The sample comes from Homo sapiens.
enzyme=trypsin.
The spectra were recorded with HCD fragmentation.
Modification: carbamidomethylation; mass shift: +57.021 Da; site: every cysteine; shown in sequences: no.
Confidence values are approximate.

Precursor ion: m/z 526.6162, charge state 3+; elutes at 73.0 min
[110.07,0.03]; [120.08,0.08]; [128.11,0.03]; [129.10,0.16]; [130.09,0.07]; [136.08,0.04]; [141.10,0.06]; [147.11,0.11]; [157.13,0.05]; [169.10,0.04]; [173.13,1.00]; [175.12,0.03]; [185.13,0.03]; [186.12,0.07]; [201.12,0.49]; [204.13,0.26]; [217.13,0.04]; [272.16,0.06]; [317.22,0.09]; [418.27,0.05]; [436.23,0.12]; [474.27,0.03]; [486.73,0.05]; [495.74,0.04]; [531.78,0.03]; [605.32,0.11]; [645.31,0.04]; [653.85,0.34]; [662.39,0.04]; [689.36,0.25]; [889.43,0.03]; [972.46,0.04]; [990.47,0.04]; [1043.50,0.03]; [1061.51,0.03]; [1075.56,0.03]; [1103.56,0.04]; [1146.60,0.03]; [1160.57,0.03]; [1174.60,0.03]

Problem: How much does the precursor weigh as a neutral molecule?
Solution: 1576.827 Da = 3 × (m/z − 1.00728).

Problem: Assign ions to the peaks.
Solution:
173.13 → a(2)
201.12 → b(2)
653.85 → y(11)(2+)
204.13 → y(2)
689.36 → y(12)(2+)
129.10 → y(1)-H2O
436.23 → y(11)(3+)
147.11 → y(1)
605.32 → y(10)(2+)
317.22 → y(3)
120.08 → Imm-F
130.09 → y(1)-NH3
186.12 → y(2)-H2O
272.16 → b(3)
141.10 → int. AP-CO
418.27 → y(4)
157.13 → int. LA-CO
662.39 → y(6)
169.10 → int. AP
185.13 → int. LA
531.78 → y(9)(2+)
474.27 → y(8)(2+)
1160.57 → b(10)

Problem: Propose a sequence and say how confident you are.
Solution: SLAPFDREPFTLGK - confident, 99%